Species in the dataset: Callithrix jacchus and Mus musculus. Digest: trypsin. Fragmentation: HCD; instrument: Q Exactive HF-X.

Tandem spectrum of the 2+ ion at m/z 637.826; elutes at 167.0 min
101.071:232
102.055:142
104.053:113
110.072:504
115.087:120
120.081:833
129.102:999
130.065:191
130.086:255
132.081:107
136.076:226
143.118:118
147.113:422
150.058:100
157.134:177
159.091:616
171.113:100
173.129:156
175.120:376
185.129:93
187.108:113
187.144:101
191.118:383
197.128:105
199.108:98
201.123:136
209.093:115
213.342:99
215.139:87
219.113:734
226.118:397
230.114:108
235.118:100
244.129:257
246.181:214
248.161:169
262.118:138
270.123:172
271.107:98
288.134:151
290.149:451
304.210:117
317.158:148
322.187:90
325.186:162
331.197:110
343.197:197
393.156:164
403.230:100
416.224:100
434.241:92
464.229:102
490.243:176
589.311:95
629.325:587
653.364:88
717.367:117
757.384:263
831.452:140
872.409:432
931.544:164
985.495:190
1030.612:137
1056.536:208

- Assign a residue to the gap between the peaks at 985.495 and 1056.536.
  Between the peaks lies a gap of 71.041, matching alanine (A), for which the residue mass is 71.037.

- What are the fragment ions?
  y1 = 175.120; y5 = 629.325; y6 = 757.384; y8 = 985.495; y9 = 1056.536; b2 = 219.113; b3 = 290.149; b4 = 403.230; b8 = 872.409; a2 = 191.118; immonium Q = 101.071; immonium E = 102.055; immonium F = 120.081

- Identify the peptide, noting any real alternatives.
  FAALDQPEVER, confident

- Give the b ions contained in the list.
  b2, b3, b4 and b8.